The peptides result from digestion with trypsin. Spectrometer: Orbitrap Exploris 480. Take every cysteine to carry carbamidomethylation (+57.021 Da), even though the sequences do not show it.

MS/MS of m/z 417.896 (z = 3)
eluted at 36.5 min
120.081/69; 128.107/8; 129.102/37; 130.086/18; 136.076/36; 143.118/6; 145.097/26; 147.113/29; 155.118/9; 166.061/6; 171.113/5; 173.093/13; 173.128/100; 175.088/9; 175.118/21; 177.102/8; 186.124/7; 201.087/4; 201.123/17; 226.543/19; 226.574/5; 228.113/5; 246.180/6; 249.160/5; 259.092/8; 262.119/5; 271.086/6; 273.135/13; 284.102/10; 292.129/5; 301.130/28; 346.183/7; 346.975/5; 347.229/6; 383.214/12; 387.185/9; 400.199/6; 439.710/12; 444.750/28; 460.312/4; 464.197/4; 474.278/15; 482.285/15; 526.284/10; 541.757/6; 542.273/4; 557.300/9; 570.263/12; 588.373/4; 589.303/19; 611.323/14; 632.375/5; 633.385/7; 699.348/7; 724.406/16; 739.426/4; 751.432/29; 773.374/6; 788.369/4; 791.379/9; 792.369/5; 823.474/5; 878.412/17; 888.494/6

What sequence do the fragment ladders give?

With a charge of 3+, the precursor at m/z 417.896 amounts to 1250.666 Da as a neutral molecule.

Stepping through the y ions from the C-terminus, beginning from water plus a proton (19.018):
y1 147.113: +128.095 = K
y2 246.180: +99.067 = V
y3 347.229: +101.049 = T
y4 460.312: +113.083 = L/I
y5 588.373: +128.061 = Q
y6 751.432: +163.059 = Y
y7 888.494: +137.062 = H
Subtract the last y ion from the whole peptide (MH+): 363.18 = an unread stretch

We read the b series from the N-terminus, starting from a proton (1.007):
b2 201.123: +200.116 = possibly L/I + S, or T + V (order not shown)
b? 792.369: +591.246 = an unread stretch

Given the precursor mass, the b ion at 201.123 and the y ion at 888.494 break bonds that are 163.06 apart: Y

Combined: [200.116]YHYQLTVK. These steps give only the mass of each gap. L stands for leucine or isoleucine, which have the same mass.

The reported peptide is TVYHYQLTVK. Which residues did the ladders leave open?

TV weighs 200.116, for the gap of 200.116.
Total: 1250.666 Da calculated, 1250.666 Da from the precursor.

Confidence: very strong, 99%
Peak identities: {"y1+": 147.113, "y2+": 246.180, "y3+": 347.229, "y4+": 460.312, "y5+": 588.373, "y6+": 751.432, "y7+": 888.494, "y7++": 444.750, "y8++": 526.284, "b2+": 201.123, "b6+": 792.369, "y1-H2O+": 129.102, "y1-NH3+": 130.086, "a2+": 173.128, "int VYH": 400.199, "int HYQL": 542.273, "immonium Y": 136.076}